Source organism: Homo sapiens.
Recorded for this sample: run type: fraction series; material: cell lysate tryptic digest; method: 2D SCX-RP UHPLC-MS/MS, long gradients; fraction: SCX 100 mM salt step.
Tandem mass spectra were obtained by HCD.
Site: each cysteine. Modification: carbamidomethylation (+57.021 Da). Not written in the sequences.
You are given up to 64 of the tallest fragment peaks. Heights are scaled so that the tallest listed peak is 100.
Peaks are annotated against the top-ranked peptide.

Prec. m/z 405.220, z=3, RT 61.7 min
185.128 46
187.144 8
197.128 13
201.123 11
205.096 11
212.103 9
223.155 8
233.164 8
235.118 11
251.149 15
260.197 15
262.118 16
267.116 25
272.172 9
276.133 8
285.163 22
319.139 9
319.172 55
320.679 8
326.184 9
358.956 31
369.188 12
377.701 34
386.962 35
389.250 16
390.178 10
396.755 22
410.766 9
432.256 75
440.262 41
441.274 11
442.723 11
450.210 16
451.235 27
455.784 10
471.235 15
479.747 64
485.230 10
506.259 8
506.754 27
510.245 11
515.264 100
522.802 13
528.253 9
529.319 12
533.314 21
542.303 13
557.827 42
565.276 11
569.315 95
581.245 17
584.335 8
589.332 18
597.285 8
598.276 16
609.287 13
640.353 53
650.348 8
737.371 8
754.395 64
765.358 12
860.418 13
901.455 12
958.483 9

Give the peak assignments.
ion	m/z
y10(2+)	515.264
y5	569.315
y4	432.256
y7	754.395
y9(2+)	479.747
y3	319.172
y6	640.353
b2	185.128
y7(2+)	377.701
y10-NH3(2+)	506.754
y8(2+)	451.235
y5(2+)	285.163
int. FN	262.118
int. HL	251.149
y9-NH3(2+)	471.235
y7-NH3(2+)	369.188
y8	901.455
int. GF	205.096
y8-NH3(2+)	442.723
int. AGFN	390.178
int. GFN	319.139
y9	958.483
y6(2+)	320.679
y7-NH3	737.371
int. HL-CO	223.155
y10-H2O(2+)	506.259
int. AGF	276.133

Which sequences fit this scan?
1. ALAGFNAHLGSR (confidence 0.99)

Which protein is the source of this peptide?
Epididymis-specific alpha-mannosidase (MAN2B2, Q9Y2E5), residues 164 to 175.

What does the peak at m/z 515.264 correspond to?
Peak m/z 515.264 -> y10(2+): the last 10 residues (AGFNAHLGSR), charge 2+.

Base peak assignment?
At m/z 515.264: y10(2+), corresponding to the last 10 residues (AGFNAHLGSR), charge 2+.

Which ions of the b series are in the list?
b2.